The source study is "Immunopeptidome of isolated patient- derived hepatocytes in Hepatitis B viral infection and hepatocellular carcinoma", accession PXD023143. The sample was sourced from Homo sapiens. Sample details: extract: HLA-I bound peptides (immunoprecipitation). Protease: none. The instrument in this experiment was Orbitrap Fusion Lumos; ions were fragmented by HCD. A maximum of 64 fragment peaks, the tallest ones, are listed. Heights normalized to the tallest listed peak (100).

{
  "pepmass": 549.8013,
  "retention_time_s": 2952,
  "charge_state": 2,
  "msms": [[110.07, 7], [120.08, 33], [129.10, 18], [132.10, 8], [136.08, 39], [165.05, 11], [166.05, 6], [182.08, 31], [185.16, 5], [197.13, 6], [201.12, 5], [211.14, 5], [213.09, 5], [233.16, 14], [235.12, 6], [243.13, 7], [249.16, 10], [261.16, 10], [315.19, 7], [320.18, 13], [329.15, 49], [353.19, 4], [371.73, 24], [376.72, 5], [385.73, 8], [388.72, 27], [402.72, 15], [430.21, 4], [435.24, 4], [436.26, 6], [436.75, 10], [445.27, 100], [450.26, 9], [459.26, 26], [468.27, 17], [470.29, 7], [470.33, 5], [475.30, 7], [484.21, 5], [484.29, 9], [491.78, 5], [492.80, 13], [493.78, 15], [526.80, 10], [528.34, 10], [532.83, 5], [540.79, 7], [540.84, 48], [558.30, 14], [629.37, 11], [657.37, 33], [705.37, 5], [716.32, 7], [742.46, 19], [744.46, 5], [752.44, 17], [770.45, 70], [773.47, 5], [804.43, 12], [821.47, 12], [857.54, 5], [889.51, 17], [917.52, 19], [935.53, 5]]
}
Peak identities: 182.08 (y1) | 329.15 (y2) | 430.21 (b4) | 558.30 (b5) | 657.37 (b6) | 770.45 (b7) | 385.73 (b7++) | 917.52 (b8) | 459.26 (b8++) | 320.18 (b6-H2O++) | 752.44 (b7-H2O) | 376.72 (b7-H2O++) | 450.26 (b8-H2O++) | 629.37 (a6) | 742.46 (a7) | 540.79 (precursor-H2O++) | 120.08 (F immonium) | 136.08 (Y immonium)
Suggested sequence: GSERKVLFY (99%)
PTMs: none; Chemical formula: C51H79N13O14; Calculated mass: 1097.5869 Da; Error: +1.0 ppm; Explained intensity: 42%; Backbone bonds with an ion: 5 of 8; Protein's organism: Homo sapiens; Observed mass: 1097.588 Da